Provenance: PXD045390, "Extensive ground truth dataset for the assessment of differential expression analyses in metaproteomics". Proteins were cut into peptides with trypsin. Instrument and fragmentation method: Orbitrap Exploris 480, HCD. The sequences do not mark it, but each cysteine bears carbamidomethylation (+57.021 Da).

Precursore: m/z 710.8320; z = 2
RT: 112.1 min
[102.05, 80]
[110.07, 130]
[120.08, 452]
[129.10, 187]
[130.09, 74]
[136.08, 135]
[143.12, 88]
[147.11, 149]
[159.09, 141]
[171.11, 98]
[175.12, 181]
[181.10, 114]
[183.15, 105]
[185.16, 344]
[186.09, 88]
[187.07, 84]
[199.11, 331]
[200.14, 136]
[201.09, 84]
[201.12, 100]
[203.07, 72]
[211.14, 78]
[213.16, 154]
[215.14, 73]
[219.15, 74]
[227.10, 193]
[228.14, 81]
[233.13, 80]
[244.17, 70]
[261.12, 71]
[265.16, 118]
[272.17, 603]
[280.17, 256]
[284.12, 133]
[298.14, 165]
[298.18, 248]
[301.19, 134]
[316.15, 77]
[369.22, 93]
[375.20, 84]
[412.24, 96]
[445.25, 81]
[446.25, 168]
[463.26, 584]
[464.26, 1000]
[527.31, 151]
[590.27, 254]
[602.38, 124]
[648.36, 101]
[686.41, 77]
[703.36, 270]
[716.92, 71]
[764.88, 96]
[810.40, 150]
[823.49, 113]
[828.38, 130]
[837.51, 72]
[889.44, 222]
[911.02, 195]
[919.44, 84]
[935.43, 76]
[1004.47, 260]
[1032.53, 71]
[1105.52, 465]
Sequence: DSITDWLSSDGPK [confident, 99%]
PTMs: none
Elemental formula: C61H93N15O24
Calculated monoisotopic mass: 1419.6518 Da
Mass error: -1.6 ppm
Bond coverage: 9 of 12
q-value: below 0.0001
Measured neutral mass: 1419.649 Da
Order not fixed by the main ion series: D1-S2, S8-D10
Ions assigned:
147.11 → y1
244.17 → y2
301.19 → y3
590.27 → y6
703.36 → y7
889.44 → y8
1004.47 → y9
1105.52 → y10
203.07 → b2
316.15 → b3
129.10 → y1-H2O
130.09 → y1-NH3
298.14 → b3-H2O
159.09 → imm W